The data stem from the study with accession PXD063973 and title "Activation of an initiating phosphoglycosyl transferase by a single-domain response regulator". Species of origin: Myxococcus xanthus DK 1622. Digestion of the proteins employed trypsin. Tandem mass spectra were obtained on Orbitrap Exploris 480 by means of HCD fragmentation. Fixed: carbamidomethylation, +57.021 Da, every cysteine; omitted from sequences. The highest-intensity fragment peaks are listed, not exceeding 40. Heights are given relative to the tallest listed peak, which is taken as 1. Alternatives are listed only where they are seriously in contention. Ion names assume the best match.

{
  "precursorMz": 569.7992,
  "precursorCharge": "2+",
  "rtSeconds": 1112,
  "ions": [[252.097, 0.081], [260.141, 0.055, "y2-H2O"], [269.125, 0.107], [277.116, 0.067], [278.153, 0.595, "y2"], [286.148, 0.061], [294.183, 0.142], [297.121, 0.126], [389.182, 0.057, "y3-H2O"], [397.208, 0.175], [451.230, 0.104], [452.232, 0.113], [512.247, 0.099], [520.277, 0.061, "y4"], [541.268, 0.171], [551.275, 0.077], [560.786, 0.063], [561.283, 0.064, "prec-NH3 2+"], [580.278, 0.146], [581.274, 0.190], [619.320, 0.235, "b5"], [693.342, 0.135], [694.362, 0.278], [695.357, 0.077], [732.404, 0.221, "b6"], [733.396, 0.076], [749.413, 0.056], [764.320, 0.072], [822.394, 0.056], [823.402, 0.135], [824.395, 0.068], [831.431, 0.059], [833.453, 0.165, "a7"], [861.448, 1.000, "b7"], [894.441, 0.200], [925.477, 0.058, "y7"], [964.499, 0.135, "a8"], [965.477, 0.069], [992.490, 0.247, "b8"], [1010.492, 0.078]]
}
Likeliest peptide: GRLYELEMK - 0.99
Modified residues: none; Calculated mass: 1137.5852 Da; Error: -1.2 ppm; Share of listed intensity explained: 48%; Backbone bonds with an ion: 5 of 8; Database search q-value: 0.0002; Protein: Peptide chain release factor 2 (prfB, Q1D377); Protein positions: 291-299